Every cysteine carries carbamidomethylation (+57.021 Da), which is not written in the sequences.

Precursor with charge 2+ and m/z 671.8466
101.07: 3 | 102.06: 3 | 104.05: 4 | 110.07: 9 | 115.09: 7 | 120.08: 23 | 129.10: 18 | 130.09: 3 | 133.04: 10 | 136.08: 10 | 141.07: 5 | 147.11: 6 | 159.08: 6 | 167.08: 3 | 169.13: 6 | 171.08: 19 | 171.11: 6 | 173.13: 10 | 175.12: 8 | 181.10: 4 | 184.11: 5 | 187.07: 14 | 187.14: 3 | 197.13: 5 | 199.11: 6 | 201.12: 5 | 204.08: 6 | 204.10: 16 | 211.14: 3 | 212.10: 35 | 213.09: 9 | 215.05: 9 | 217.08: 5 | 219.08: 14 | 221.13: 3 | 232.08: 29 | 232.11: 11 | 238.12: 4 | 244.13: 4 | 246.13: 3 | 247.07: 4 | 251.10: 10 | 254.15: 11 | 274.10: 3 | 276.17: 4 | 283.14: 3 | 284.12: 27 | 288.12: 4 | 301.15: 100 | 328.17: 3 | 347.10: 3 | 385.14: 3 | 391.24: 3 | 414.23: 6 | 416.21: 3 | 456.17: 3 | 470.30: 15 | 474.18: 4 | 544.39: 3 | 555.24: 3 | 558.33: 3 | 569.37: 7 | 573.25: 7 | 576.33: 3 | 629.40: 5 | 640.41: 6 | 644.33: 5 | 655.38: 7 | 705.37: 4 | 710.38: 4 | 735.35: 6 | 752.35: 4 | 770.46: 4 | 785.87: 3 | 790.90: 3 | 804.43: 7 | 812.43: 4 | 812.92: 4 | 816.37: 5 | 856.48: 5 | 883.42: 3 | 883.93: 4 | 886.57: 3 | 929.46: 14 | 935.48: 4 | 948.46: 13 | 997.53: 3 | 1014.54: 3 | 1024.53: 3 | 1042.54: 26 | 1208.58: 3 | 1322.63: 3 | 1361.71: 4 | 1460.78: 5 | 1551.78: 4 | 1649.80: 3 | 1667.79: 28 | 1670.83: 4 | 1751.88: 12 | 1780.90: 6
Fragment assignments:
mz,ion
204.10,y2 +NA
301.15,y3 +P
414.23,y4 +L
187.07,b2 +GE
274.10,b3 +S
474.18,b5 +EA
573.25,b6 +V
816.37,b8 +KD
929.46,b9 +L
1042.54,b10 +L
283.14,y3-H2O
284.12,y3-NH3
385.14,b4-H2O
456.17,b5-H2O
555.24,b6-H2O
1024.53,b10-H2O
159.08,a2
1014.54,a10
288.12,int(SEA)
470.30,int(KDLL)
102.06,Imm-E
Candidates, best first:
- GESEAVKDLLPNA (99%)
Modified residues: none; Molecular formula: C57H95N15O22; Calculated monoisotopic mass: 1341.6776 Da; Mass error: +0.8 ppm; Bond coverage: 8 of 12; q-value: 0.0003; Residues the ladder does not order: G1-E2, E4-A5, K7-D8, N12-A13

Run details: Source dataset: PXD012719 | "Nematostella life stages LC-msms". Species: Nematostella vectensis. Enzyme: trypsin. Analysis was carried out on Q Exactive. Where isotope peaks gave a fragment's charge, it was converted to its singly charged m/z.